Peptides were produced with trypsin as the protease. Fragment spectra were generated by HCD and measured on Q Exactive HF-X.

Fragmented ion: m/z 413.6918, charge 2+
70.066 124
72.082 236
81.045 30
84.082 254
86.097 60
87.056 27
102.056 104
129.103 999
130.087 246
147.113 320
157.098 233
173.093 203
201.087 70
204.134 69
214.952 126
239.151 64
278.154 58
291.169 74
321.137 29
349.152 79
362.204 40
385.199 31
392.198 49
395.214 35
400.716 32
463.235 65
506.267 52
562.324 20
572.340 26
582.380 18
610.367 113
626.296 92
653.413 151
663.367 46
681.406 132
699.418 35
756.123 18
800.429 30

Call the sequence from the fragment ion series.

Given a precursor m/z of 413.6918 and a charge of 2+, the neutral mass equals 825.369 Da.

The y series is read from the C-terminus and starts from water plus a proton (19.018):
y1 147.113: +128.095 = K
y2 278.154: +131.041 = M
y3 392.198: +114.044 = N
y4 463.235: +71.037 = A
y5 626.296: +163.061 = Y
Subtracting the last y ion from MH+: 200.08 = a gap, perhaps A + E, or C + P

Putting the steps together: [gap 200.08]YANMK. This is not a full sequence.

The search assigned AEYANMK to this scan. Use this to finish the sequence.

200.08 = AE (calculated 200.080)
Calculated mass 825.369 Da; observed 825.369 Da.

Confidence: 99%
Peaks accounted for: y1-H2O 129.103, y1 147.113, imm. K-NH3 84.082, y1-NH3 130.087, a2 173.093, imm. E 102.056, y5 626.296, int. YAN 349.152, b2 201.087, y4 463.235, y2 278.154, y3 392.198, imm. N 87.056
Further peaks fit a co-eluting peptide: GVAPNHTSLASGK/3 at m/z 413.55, with b2 157.098, y2 204.134, y3 291.169, y4 362.204, y6 562.324, y7 663.367, y8 800.429